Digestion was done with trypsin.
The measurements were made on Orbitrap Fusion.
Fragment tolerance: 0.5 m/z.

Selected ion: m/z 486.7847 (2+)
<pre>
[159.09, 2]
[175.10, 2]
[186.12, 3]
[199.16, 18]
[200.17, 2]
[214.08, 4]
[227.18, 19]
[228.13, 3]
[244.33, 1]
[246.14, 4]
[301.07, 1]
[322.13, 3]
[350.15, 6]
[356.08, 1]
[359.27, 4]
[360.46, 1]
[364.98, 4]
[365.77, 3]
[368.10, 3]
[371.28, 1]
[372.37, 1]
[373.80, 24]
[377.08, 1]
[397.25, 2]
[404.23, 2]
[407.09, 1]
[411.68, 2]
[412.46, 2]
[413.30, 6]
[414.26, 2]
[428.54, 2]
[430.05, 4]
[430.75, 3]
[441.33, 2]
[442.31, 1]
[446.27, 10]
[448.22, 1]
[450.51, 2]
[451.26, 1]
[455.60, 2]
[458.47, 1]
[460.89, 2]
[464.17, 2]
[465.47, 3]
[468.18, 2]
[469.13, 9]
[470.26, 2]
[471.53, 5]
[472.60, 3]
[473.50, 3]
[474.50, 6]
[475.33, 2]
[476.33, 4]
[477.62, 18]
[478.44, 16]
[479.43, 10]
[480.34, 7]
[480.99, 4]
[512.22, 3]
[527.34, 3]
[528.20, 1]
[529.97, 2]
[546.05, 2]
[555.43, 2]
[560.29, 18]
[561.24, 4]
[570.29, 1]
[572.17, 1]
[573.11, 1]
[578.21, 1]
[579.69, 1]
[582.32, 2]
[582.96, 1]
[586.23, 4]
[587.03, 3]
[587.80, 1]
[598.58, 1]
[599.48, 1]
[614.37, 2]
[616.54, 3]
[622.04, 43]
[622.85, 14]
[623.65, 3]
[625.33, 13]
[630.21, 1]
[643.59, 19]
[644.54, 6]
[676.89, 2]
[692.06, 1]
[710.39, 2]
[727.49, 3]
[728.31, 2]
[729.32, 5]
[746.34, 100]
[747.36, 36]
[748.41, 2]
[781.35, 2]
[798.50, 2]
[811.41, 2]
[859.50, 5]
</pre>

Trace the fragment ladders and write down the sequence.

With m/z 486.7847 and charge 2+, the precursor has a neutral mass of 971.555 Da.

Take water plus a proton (19.018) as the start and read the y series from the C-terminus:
y2 246.14: +227.12 = a gap, perhaps A + R, or K/Q + V, or L/I + N
y3 359.27: +113.13 = L/I
y4 446.27: +87.00 = S
y5 560.29: +114.02 = N
y6 746.34: +186.05 = W
y7 859.50: +113.16 = L/I
Beyond the last y ion, up to the whole peptide (MH+): 113.06 = L/I

Start at 1.007 (a proton) and follow the b series from the N-terminus:
b2 227.18: +226.17 = a gap, perhaps E + P, or L/I + L/I
b3 413.30: +186.12 = W
b4 527.34: +114.04 = N
b5 614.37: +87.03 = S
b6 727.49: +113.12 = L/I
Step from the final b ion to the whole peptide (MH+ - H2O): 227.06 = a gap, perhaps A + R, or K/Q + V, or L/I + N

These singly charged ions give only part of the sequence: LLWNSL(227.12 Da). L = Leu or Ile.

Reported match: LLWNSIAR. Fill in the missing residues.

Gap 227.12 -> AR (227.138)
Total: 971.555 Da calculated, 971.555 Da from the precursor.

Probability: 99%
Ion assignments: y6 746.34 | y6 13C 747.36 | y6(2+) 373.80 | b2 227.18 | y5 560.29 | precursor-H2O(2+) 477.62 | a2 199.16 | y4 446.27 | b3 413.30 | y7 859.50 | y3 359.27 | y5 13C 561.24 | y2 246.14 | b4 527.34 | b6 727.49 | b3 13C 414.26 | b5 614.37 | y3 13C 360.46 | b4 13C 528.20